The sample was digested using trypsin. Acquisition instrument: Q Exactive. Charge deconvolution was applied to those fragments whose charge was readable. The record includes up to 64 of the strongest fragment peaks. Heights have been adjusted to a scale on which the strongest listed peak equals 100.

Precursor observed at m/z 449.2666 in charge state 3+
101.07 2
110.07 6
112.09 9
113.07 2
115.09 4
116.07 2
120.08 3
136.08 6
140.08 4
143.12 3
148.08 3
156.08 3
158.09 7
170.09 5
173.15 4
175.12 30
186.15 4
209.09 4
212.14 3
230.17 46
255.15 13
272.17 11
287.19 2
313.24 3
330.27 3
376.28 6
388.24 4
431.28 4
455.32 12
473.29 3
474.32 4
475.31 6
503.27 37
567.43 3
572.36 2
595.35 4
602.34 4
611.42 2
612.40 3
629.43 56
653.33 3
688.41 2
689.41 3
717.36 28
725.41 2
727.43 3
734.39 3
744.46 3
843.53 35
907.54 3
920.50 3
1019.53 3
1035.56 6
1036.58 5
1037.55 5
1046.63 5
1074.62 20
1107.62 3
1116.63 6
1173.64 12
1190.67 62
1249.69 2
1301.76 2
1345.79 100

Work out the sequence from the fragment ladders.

The neutral mass of the precursor (m/z 449.2666, 3+) is 1344.778 Da.

y ions in order from the C-terminus, measured from water plus a proton (19.018):
y1 175.12: +156.10 = R
y2 272.17: +97.05 = P
y3 629.43: +357.26 = K(+229.16)
y4 744.46: +115.03 = D
y5 843.53: +99.07 = V
MH+ - last y ion: 502.26 = possibly S + W, after taking off the terminal +229.16

The b ions, taken from the N-terminus, build up from a proton (1.007):
b1 287.19: +286.18 = G with the terminal +229.16
b2 388.24: +101.05 = T
b3 503.27: +115.03 = D
b4 602.34: +99.07 = V
b5 717.36: +115.02 = D
b6 1074.62: +357.26 = K(+229.16)
From the end of the b ladder to the whole peptide (MH+, less water): 253.15 = possibly P + R

The match is (tmt)-GTDVDK(tmt)PR (calculated mass 1344.777 Da).

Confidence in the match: secure, 99%
Peak labels: 175.12: y1 | 272.17: y2 | 629.43: y3 | 744.46: y4 | 843.53: y5 | 287.19: b1 | 388.24: b2 | 503.27: b3 | 602.34: b4 | 717.36: b5 | 1074.62: b6 | 158.09: y1-NH3 | 255.15: y2-NH3 | 611.42: y3-H2O | 612.40: y3-NH3 | 727.43: y4-NH3 | 1046.63: a6 | 1345.79: precursor | 572.36: internal VDK(tmt) | 112.09: immonium R-NH3 | 230.17: whole tag